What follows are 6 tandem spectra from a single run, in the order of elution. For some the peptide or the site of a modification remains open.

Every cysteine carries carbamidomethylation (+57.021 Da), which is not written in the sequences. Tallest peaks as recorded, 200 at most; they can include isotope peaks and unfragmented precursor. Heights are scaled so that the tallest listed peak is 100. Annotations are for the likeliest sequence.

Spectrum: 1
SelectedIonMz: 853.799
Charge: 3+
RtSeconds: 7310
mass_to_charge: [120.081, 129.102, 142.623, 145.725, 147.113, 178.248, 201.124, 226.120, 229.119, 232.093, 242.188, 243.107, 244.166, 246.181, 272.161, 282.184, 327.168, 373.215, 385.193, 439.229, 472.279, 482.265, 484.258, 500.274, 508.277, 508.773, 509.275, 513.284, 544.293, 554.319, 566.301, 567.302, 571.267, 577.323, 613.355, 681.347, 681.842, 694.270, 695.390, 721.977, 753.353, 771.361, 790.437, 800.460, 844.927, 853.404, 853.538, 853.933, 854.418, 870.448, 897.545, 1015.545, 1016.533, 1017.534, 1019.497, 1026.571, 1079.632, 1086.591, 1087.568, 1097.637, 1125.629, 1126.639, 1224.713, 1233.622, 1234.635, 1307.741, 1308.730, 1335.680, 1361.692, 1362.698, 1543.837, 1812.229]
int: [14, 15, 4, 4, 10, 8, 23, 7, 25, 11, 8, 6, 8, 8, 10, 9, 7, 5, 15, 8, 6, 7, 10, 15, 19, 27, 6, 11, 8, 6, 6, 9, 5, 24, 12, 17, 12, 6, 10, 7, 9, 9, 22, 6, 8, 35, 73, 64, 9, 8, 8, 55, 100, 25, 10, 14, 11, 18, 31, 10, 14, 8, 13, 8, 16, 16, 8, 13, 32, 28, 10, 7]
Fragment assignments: 147.113 = y1, 246.181 = y2, 577.323 = y5, 790.437 = y7, 1016.533 = y9, 508.773 = y9^2+, 1087.568 = y10, 544.293 = y10^2+, 1234.635 = y11, 1335.680 = y12, 229.119 = b2, 500.274 = b5, 613.355 = b6, 1026.571 = b10, 1125.629 = b11, 1224.713 = b12, 1543.837 = b15, 129.102 = y1-18, 482.265 = b5-18, 554.319 = b11-18^2+, 1307.741 = b13-18, 201.124 = a2, 472.279 = a5, 1097.637 = a11, 242.188 = internal-IK, 272.161 = internal-TGI, 385.193 = internal-PGMV, 484.258 = internal-PGMVV, 120.081 = imm(F), 509.275 = y9^2+ 13C, 1017.534 = y9 13C, 1126.639 = b11 13C
Peptide: VETGIIKPGMVVTFAPQ(deam)NVTTEVK (likely, 65%); else VETGIIKPGMVVTFAPQN(deam)VTTEVK (unlikely, 30%)

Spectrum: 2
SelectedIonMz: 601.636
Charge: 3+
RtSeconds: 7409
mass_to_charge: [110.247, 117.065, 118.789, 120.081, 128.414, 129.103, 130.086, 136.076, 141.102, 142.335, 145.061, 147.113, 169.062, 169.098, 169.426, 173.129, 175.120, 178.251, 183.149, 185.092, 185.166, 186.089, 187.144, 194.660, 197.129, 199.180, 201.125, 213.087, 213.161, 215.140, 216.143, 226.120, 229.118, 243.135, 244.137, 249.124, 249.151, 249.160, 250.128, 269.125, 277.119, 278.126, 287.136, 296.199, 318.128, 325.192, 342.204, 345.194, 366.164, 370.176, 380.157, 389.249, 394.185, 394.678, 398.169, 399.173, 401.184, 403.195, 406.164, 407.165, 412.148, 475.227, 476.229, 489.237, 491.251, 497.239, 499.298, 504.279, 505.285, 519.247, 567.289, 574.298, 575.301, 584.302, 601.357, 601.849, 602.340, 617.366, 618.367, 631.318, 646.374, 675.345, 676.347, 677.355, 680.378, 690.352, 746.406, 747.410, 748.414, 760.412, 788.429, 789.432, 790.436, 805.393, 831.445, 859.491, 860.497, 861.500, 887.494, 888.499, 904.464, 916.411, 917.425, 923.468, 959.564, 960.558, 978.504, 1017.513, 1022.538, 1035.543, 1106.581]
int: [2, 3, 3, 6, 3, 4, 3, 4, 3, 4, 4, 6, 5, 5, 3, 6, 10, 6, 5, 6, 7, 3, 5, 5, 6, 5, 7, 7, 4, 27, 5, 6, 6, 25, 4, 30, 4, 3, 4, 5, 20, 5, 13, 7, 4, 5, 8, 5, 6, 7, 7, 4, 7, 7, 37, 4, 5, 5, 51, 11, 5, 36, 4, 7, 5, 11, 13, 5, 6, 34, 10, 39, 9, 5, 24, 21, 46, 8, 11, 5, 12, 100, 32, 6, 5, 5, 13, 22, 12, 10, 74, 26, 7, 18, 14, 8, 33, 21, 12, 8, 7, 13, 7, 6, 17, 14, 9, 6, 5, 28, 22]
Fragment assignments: 175.120 = y1, 475.227 = y4, 574.298 = y5, 675.345 = y6, 788.429 = y7, 887.494 = y8, 277.119 = b2, 406.164 = b3, 519.247 = b4, 916.411 = b8, 287.136 = y2-17, 401.184 = y3-17, 249.124 = a2, 491.251 = a4, 173.129 = internal-TV-28, 185.092 = internal-PD-28, 185.166 = internal-VI-28, 186.089 = internal-GQ, 187.144 = internal-IT-28, 197.129 = internal-IT-18, 201.125 = internal-TV, 213.087 = internal-PD, 213.161 = internal-VI, 215.140 = internal-IT, 243.135 = internal-EL, 398.169 = internal-PDGQ, 497.239 = internal-PDGQV, 136.076 = imm(Y), 216.143 = internal-IT 13C, 244.137 = internal-EL 13C, 250.128 = a2 13C, 399.173 = internal-PDGQ 13C, 407.165 = b3 13C, 476.229 = y4 13C, 575.301 = y5 13C, 676.347 = y6 13C, 677.355 = y6 13C2, 789.432 = y7 13C, 790.436 = y7 13C2, 888.499 = y8 13C
Peptide: (+26)-SYELPDGQVITVGNER (probable, 85%)
Share of listed intensity explained: 53% | Residues the ladder does not order: S1-Y2, P5-Q8, G13-E15

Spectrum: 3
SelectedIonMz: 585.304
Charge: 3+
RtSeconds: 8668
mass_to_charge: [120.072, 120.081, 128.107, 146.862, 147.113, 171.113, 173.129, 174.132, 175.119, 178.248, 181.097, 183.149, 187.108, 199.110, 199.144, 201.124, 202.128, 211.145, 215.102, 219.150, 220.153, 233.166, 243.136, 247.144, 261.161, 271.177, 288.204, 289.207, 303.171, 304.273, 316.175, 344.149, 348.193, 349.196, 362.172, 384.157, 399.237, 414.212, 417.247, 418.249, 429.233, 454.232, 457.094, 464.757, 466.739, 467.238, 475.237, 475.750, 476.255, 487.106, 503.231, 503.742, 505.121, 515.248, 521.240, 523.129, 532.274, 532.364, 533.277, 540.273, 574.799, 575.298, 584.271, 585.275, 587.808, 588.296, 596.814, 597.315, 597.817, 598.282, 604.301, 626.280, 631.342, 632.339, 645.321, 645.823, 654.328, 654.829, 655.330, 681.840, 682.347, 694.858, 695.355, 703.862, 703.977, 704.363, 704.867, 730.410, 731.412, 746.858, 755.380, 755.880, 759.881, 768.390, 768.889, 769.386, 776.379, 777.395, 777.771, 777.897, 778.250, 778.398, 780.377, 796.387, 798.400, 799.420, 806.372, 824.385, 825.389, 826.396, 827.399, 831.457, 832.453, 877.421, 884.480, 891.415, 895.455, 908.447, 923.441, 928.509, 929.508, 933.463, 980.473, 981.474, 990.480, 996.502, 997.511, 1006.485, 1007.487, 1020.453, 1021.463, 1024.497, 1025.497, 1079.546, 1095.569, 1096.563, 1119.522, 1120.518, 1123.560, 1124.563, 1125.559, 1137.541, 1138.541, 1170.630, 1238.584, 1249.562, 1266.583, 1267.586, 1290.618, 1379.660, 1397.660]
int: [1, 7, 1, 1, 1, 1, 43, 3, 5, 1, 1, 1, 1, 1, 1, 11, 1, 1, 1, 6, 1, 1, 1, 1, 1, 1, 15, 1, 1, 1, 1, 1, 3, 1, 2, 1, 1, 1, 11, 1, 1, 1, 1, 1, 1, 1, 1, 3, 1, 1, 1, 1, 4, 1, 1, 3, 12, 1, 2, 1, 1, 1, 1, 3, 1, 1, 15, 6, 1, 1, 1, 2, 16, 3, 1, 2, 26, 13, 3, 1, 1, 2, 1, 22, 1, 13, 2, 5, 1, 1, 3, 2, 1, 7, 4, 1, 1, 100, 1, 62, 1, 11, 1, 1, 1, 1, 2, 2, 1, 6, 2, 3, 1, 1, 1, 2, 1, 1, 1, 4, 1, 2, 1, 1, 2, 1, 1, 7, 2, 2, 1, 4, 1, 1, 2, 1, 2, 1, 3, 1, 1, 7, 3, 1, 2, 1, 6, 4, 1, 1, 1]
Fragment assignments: 175.119 = y1, 288.204 = y2, 417.247 = y3, 532.274 = y4, 631.342 = y5, 316.175 = y5^2+, 730.410 = y6, 831.457 = y7, 928.509 = y8, 464.757 = y8^2+, 1079.546 = y9, 540.273 = y9^2+, 596.814 = y10^2+, 654.328 = y11^2+, 703.862 = y12^2+, 777.395 = y13^2+, 201.124 = b2, 348.193 = b3, 826.396 = b7, 923.441 = b8, 1024.497 = b9, 1123.560 = b10, 271.177 = y2-17, 399.237 = y3-18, 515.248 = y4-17, 587.808 = y10-18^2+, 588.296 = y10-17^2+, 1290.618 = y11-17, 645.321 = y11-18^2+, 694.858 = y12-18^2+, 768.390 = y13-18^2+, 1006.485 = b9-18, 173.129 = a2, 798.400 = a7, 895.455 = a8, 996.502 = a9, 1095.569 = a10, 171.113 = internal-PT-28, 181.097 = internal-PT-18, 187.108 = internal-VD-28, 199.110 = internal-PT, 199.144 = internal-VV, 215.102 = internal-VD, 219.150 = internal-FV-28, 233.166 = internal-IF-28, 243.136 = internal-EI, 247.144 = internal-FV, 261.161 = internal-IF, 362.172 = internal-FVD, 120.081 = imm(F), 174.132 = a2 13C, 202.128 = b2 13C, 220.153 = internal-FV-28 13C, 289.207 = y2 13C, 349.196 = b3 13C, 418.249 = y3 13C, 533.277 = y4 13C, 597.315 = y10^2+ 13C, 597.817 = y10^2+ 13C2, 645.823 = y11-18^2+ 13C, 654.829 = y11^2+ 13C, 655.330 = y11^2+ 13C2, 695.355 = y12-18^2+ 13C, 704.363 = y12^2+ 13C, 704.867 = y12^2+ 13C2, 731.412 = y6 13C, 768.889 = y13-18^2+ 13C, 769.386 = y13-18^2+ 13C2, 777.897 = y13^2+ 13C, 778.398 = y13^2+ 13C2, 827.399 = b7 13C, 832.453 = y7 13C, 929.508 = y8 13C, 997.511 = a9 13C, 1007.487 = b9-18 13C, 1025.497 = b9 13C, 1096.563 = a10 13C, 1124.563 = b10 13C, 1125.559 = b10 13C2
Peptide: SIFVDLEPTVVDEIR + a sodium ion in place of a proton (+21.982 Da) (site open) (probable, 90%)

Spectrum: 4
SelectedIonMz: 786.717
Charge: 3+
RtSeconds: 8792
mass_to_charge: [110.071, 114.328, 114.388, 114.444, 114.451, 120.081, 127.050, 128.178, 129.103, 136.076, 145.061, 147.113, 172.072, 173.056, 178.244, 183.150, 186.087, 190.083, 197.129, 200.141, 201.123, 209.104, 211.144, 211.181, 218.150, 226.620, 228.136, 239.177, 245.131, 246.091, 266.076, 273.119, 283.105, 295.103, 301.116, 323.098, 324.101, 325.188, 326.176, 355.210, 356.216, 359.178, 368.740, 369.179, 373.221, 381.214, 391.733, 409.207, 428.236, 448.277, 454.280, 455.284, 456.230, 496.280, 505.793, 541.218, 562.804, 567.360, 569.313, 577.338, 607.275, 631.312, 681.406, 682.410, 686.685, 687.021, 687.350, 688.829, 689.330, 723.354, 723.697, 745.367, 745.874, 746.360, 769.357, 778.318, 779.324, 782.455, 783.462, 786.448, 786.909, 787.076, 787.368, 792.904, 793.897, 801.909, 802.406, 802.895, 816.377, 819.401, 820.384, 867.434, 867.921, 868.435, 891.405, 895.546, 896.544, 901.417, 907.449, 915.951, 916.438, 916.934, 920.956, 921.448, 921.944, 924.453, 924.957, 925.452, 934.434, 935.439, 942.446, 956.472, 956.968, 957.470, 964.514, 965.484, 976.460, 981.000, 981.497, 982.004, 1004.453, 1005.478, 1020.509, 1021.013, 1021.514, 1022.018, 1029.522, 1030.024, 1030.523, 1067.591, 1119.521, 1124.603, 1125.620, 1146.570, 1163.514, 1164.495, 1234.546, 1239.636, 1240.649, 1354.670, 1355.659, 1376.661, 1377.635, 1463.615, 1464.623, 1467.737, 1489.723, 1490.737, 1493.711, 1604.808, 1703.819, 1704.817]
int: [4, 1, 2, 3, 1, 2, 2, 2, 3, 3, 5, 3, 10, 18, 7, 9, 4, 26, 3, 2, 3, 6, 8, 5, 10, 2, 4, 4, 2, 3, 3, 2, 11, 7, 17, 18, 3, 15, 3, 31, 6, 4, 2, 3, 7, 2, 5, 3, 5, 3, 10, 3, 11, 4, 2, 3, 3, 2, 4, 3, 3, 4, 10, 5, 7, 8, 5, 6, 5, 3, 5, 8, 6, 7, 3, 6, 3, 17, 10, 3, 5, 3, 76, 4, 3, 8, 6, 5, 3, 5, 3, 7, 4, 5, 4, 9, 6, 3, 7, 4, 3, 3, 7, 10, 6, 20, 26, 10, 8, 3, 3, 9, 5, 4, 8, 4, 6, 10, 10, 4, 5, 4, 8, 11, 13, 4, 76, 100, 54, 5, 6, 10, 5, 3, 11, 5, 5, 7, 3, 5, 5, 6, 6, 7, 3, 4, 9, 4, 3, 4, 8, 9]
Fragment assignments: 147.113 = y1, 218.150 = y2, 355.210 = y3, 454.280 = y4, 567.360 = y5, 681.406 = y6, 782.455 = y7, 391.733 = y7^2+, 895.546 = y8, 448.277 = y8^2+, 505.793 = y9^2+, 1067.591 = y10, 1124.603 = y11, 562.804 = y11^2+, 1239.636 = y12, 1376.661 = y13, 688.829 = y13^2+, 1489.723 = y14, 745.367 = y14^2+, 801.909 = y15^2+, 867.434 = y16^2+, 924.453 = y17^2+, 981.000 = y18^2+, 1029.522 = y19^2+, 686.685 = y19^3+, 173.056 = b2, 301.116 = b3, 1119.521 = b10, 1234.546 = b11, 1463.615 = b14, 129.103 = y1-18, 200.141 = y2-18, 201.123 = y2-17, 792.904 = y15-18^2+, 915.951 = y17-17^2+, 1020.509 = y19-18^2+, 1021.013 = y19-17^2+, 283.105 = b3-18, 607.275 = b6-18, 965.484 = b9-17, 145.061 = a2, 273.119 = a3, 183.150 = internal-PL-28, 186.087 = internal-GQ, 209.104 = internal-HA, 211.144 = internal-PL, 228.136 = internal-LN, 245.131 = internal-MI, 246.091 = internal-NM, 325.188 = internal-PLN, 359.178 = internal-LNM, 456.230 = internal-PLNM, 569.313 = internal-PLNMI, 110.071 = imm(H), 356.216 = y3 13C, 455.284 = y4 13C, 682.410 = y6 13C, 687.021 = y19^3+ 13C, 687.350 = y19^3+ 13C2, 689.330 = y13^2+ 13C, 745.874 = y14^2+ 13C, 783.462 = y7 13C, 802.406 = y15^2+ 13C, 896.544 = y8 13C, 924.957 = y17^2+ 13C, 925.452 = y17^2+ 13C2, 981.497 = y18^2+ 13C, 982.004 = y18^2+ 13C2, 1021.514 = y19-17^2+ 13C, 1022.018 = y19-17^2+ 13C2, 1030.024 = y19^2+ 13C, 1030.523 = y19^2+ 13C2, 1240.649 = y12 13C, 1464.623 = b14 13C, 1490.737 = y14 13C
Peptide: DGQPLNMILDDGGDLTNLVHAK + a sodium ion in place of a proton (+21.982 Da) (site open) (probable, 90%)

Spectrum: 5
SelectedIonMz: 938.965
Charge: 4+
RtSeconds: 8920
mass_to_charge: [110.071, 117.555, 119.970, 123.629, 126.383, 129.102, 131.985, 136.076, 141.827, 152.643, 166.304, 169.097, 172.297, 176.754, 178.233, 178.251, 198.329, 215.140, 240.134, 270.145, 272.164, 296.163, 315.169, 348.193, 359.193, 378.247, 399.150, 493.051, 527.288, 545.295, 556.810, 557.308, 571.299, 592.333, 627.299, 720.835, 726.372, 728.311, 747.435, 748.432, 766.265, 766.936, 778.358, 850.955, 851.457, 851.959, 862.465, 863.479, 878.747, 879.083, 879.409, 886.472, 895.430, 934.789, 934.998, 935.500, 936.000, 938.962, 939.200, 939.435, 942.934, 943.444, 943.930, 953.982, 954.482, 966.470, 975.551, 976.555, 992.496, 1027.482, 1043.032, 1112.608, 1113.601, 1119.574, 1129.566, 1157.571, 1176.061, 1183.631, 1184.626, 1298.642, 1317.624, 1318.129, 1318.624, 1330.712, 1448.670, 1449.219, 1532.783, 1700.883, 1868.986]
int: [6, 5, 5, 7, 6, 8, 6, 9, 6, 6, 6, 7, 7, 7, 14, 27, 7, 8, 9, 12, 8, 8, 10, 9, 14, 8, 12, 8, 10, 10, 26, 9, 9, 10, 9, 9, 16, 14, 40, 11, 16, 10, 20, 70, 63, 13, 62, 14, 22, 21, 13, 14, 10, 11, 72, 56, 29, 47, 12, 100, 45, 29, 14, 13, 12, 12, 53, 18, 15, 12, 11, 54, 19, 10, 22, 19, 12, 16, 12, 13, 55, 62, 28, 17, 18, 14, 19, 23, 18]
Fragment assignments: 747.435 = y7, 862.465 = y8, 975.551 = y9, 1112.608 = y10, 556.810 = y10^2+, 1183.631 = y11, 592.333 = y11^2+, 1330.712 = y12, 1532.783 = y14, 1700.883 = y16, 850.955 = y16^2+, 886.472 = y17^2+, 1868.986 = y18, 934.998 = y18^2+, 992.496 = y19^2+, 1043.032 = y20^2+, 1176.061 = y22^2+, 1317.624 = y25^2+, 878.747 = y25^3+, 1448.670 = y27^2+, 1027.482 = y29^3+, 359.193 = b4, 545.295 = b6, 240.134 = b3-18, 527.288 = b6-18, 726.372 = b8-18, 938.962 = precursor^4+, 169.097 = internal-PA, 215.140 = internal-IT, 270.145 = internal-PAT, 348.193 = internal-AIY, 110.071 = imm(H), 136.076 = imm(Y), 557.308 = y10^2+ 13C, 748.432 = y7 13C, 851.457 = y16^2+ 13C, 851.959 = y16^2+ 13C2, 879.083 = y25^3+ 13C, 935.500 = y18^2+ 13C, 936.000 = y18^2+ 13C2, 976.555 = y9 13C, 1184.626 = y11 13C, 1318.129 = y25^2+ 13C, 1318.624 = y25^2+ 13C2
Peptide: GSITSVQAIYVPADDLTDPAPATTFAHLDATTVLSR + a calcium ion in place of two protons (+37.947 Da) (site open) (probable, 90%)

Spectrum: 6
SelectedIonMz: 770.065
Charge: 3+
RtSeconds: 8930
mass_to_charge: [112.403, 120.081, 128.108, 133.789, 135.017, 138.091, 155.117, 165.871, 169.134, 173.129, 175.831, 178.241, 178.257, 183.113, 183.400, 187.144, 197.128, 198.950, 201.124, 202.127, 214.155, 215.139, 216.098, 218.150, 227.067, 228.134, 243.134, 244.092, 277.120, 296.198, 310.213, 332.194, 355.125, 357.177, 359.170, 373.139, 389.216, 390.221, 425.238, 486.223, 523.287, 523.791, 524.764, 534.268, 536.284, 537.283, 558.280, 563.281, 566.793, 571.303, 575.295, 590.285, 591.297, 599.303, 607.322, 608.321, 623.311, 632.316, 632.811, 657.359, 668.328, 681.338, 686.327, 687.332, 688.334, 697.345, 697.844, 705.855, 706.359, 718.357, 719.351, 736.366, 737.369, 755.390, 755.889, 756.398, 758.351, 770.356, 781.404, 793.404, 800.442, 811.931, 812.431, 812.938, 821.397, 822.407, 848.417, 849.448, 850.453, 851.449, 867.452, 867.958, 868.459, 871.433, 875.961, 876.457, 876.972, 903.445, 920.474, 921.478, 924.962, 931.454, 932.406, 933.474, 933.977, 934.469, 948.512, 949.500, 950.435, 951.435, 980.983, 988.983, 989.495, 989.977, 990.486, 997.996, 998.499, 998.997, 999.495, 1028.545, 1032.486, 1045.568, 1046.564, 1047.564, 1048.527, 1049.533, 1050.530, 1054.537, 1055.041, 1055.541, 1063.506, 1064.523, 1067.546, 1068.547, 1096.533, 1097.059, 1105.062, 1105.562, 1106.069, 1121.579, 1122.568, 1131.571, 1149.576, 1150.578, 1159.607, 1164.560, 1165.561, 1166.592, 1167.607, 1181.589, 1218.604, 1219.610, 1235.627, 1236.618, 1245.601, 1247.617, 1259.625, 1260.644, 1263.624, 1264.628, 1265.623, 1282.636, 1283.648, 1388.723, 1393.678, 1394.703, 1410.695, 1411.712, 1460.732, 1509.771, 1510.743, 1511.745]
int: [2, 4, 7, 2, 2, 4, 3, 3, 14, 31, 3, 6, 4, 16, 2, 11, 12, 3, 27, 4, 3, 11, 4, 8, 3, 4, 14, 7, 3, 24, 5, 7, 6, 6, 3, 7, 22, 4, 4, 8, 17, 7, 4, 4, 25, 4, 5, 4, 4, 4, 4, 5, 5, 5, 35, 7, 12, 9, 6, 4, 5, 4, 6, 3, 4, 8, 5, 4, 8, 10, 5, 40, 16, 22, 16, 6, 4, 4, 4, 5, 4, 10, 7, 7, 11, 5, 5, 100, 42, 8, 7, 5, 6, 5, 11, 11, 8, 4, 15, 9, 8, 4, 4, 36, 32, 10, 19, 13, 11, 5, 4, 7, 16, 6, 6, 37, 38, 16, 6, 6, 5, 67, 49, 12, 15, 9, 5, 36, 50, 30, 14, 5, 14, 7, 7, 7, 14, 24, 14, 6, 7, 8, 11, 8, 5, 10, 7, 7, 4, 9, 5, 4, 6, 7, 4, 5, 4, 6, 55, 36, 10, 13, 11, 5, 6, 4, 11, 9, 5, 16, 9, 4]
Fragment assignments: none
Peptide: no peptide assigned

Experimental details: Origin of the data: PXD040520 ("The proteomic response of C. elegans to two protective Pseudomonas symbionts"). Source species: Caenorhabditis elegans. About 1,500 worms per replicate were lysed with SDS/guanidinium buffer, sonicated with glass beads, reduced, alkylated and digested by SP3. Label-free DDA HCD nanoLC-MS/MS used a 2 h gradient on a 50 cm C18 column with an Orbitrap Fusion Lumos. Experimental condition: material: whole body; genotype: wild type; treatment: Escherichia coli OP50 (control); time: 12 h post L4 (young adult); medium: peptone-free medium plates. The digest was prepared with trypsin. Fragment spectra were generated by HCD and measured on Orbitrap Fusion Lumos.